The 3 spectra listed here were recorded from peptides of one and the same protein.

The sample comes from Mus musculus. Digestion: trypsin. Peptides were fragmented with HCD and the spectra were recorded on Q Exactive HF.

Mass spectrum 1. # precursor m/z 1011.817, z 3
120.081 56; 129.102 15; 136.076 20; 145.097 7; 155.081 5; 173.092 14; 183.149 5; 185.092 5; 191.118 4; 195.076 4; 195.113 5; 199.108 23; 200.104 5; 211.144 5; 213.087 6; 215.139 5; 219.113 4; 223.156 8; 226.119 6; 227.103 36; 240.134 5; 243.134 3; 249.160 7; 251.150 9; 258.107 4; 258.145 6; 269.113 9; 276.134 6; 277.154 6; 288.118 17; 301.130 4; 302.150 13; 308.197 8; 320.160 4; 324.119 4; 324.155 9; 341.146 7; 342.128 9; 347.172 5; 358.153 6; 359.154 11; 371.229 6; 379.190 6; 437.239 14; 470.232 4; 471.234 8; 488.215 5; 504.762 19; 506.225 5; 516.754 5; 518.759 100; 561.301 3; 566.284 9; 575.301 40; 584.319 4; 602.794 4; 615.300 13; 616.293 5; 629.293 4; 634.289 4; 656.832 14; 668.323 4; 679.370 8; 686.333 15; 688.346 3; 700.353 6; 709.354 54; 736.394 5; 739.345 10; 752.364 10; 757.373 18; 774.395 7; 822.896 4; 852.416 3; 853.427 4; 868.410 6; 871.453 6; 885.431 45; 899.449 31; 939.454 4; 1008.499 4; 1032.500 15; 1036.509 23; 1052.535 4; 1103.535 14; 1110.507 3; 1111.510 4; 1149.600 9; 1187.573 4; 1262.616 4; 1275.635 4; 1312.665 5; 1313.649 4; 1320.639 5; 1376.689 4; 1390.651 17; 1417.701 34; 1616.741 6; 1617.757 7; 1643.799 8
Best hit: KEIEDAAQFATADPEPPLEELGYHIYS
Probability: 99%
Explained peaks:
| m/z | ion |
|---|---|
| 269.113 | y2+ |
| 739.345 | y6+ |
| 852.416 | y7+ |
| 1110.507 | y9+ |
| 1320.639 | y11+ |
| 1417.701 | y12+ |
| 709.354 | y12++ |
| 1643.799 | y14+ |
| 258.145 | b2+ |
| 371.229 | b3+ |
| 615.300 | b5+ |
| 686.333 | b6+ |
| 757.373 | b7+ |
| 379.190 | b7++ |
| 885.431 | b8+ |
| 1032.500 | b9+ |
| 516.754 | b9++ |
| 1103.535 | b10+ |
| 602.794 | b11++ |
| 1275.635 | b12+ |
| 1390.651 | b13+ |
| 1616.741 | b15+ |
| 700.353 | y12-H2O++ |
| 240.134 | b2-H2O+ |
| 668.323 | b6-H2O+ |
| 868.410 | b8-NH3+ |
| 258.107 | int DAA |
| 288.118 | int TAD |
| 302.150 | int FAT-H2O |
| 308.197 | int PPL |
| 320.160 | int FAT |
| 324.119 | int DPE-H2O |
| 324.155 | int PEP |
| 342.128 | int DPE |
| 347.172 | int AQF |
| 358.153 | int GYH |
| 359.154 | int ATAD |
| 437.239 | int EPPL |
| 471.234 | int LGYH |
| 566.284 | int PPLEE |
| 679.370 | int PPLEEL |
| 120.081 | imm(F) |
| 136.076 | imm(Y) |
| 1111.510 | y9+ isotope |
| 1617.757 | b15+ isotope |

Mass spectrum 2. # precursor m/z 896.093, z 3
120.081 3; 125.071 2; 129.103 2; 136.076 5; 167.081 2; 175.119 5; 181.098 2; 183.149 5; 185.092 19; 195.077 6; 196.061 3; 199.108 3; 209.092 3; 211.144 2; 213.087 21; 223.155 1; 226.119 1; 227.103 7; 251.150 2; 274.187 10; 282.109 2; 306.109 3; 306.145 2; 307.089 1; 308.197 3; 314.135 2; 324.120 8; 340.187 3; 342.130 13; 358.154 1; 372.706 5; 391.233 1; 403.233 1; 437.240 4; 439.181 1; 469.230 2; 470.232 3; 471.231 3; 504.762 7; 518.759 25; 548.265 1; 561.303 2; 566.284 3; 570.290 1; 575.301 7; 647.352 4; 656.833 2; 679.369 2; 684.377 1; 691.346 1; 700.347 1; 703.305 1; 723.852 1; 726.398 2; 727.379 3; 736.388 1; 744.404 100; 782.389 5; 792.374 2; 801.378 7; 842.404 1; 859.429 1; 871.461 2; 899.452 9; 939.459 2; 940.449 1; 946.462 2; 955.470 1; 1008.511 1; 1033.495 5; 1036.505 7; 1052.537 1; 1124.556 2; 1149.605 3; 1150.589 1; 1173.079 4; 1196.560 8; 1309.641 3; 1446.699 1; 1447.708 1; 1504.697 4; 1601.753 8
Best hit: DPEPPLEELGYHIYSSDPPFEVR
Probability: 99%
Explained peaks:
| m/z | ion |
|---|---|
| 175.119 | y1+ |
| 274.187 | y2+ |
| 403.233 | y3+ |
| 647.352 | y5+ |
| 744.404 | y6+ |
| 372.706 | y6++ |
| 859.429 | y7+ |
| 946.462 | y8+ |
| 1033.495 | y9+ |
| 1196.560 | y10+ |
| 1309.641 | y11+ |
| 1446.699 | y12+ |
| 723.852 | y12++ |
| 1124.556 | y19++ |
| 1173.079 | y20++ |
| 782.389 | y20+++ |
| 213.087 | b2+ |
| 342.130 | b3+ |
| 439.181 | b4+ |
| 726.398 | y6-H2O+ |
| 727.379 | y6-NH3+ |
| 842.404 | y7-NH3+ |
| 195.077 | b2-H2O+ |
| 324.120 | b3-H2O+ |
| 185.092 | a2+ |
| 314.135 | a3+ |
| 183.149 | int PL-CO |
| 199.108 | int PE-CO |
| 209.092 | int PE-H2O |
| 211.144 | int PL |
| 223.155 | int HI-CO |
| 227.103 | int PE |
| 251.150 | int HI |
| 308.197 | int PPL |
| 340.187 | int PLE |
| 358.154 | int GYH |
| 437.240 | int EPPL |
| 469.230 | int PLEE |
| 471.231 | int LGYH |
| 566.284 | int PPLEE |
| 570.290 | int PPFEV |
| 679.369 | int PPLEEL |
| 120.081 | imm(F) |
| 136.076 | imm(Y) |
| 1447.708 | y12+ isotope |

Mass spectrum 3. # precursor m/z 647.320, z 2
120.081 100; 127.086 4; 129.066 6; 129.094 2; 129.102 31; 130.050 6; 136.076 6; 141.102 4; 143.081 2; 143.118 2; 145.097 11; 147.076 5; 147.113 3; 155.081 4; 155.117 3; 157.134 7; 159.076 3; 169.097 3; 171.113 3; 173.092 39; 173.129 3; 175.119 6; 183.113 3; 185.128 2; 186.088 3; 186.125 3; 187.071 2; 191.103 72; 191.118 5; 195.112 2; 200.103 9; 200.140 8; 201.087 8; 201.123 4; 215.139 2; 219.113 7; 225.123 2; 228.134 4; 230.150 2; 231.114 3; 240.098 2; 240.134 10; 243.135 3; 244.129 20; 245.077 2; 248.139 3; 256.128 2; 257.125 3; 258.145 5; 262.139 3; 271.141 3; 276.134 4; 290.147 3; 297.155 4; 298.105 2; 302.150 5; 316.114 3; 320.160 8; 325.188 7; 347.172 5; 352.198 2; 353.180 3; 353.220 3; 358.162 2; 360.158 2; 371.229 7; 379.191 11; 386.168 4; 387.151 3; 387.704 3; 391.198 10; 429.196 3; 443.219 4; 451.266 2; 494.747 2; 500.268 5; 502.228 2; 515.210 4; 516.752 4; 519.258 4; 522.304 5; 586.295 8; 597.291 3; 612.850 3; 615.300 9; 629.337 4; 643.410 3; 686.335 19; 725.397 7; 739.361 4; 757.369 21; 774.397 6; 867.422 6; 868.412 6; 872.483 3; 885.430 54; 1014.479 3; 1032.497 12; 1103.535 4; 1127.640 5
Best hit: KEIEDAAQFATA
Probability: 99%
Explained peaks:
| m/z | ion |
|---|---|
| 191.103 | y2+ |
| 262.139 | y3+ |
| 258.145 | b2+ |
| 371.229 | b3+ |
| 500.268 | b4+ |
| 615.300 | b5+ |
| 686.335 | b6+ |
| 757.369 | b7+ |
| 379.191 | b7++ |
| 885.430 | b8+ |
| 443.219 | b8++ |
| 1032.497 | b9+ |
| 516.752 | b9++ |
| 1103.535 | b10+ |
| 173.092 | y2-H2O+ |
| 244.129 | y3-H2O+ |
| 391.198 | y4-H2O+ |
| 519.258 | y5-H2O+ |
| 240.134 | b2-H2O+ |
| 353.220 | b3-H2O+ |
| 597.291 | b5-H2O+ |
| 739.361 | b7-H2O+ |
| 867.422 | b8-H2O+ |
| 868.412 | b8-NH3+ |
| 1014.479 | b9-H2O+ |
| 230.150 | a2+ |
| 143.081 | int AA |
| 159.076 | int DA-CO |
| 187.071 | int DA |
| 191.118 | int FA-CO |
| 200.103 | int AQ |
| 215.139 | int EI-CO |
| 219.113 | int FA |
| 225.123 | int EI-H2O |
| 243.135 | int EI |
| 245.077 | int ED |
| 248.139 | int QF-CO |
| 271.141 | int AAQ |
| 276.134 | int QF |
| 298.105 | int EDA-H2O |
| 302.150 | int FAT-H2O |
| 316.114 | int EDA |
| 320.160 | int FAT |
| 347.172 | int AQF |
| 358.162 | int IED |
| 386.168 | int DAAQ |
| 387.151 | int EDAA |
| 429.196 | int IEDA |
| 120.081 | imm(F) |

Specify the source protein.
Pyruvate dehydrogenase E1 component subunit alpha, somatic form, mitochondrial (Pdha1, P35486).

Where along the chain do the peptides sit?
KEIEDAAQFATA (344-355), KEIEDAAQFATADPEPPLEELGYHIYS (344-370), DPEPPLEELGYHIYSSDPPFEVR (356-378).

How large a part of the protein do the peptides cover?
A total of 35 of 390 residues (9%).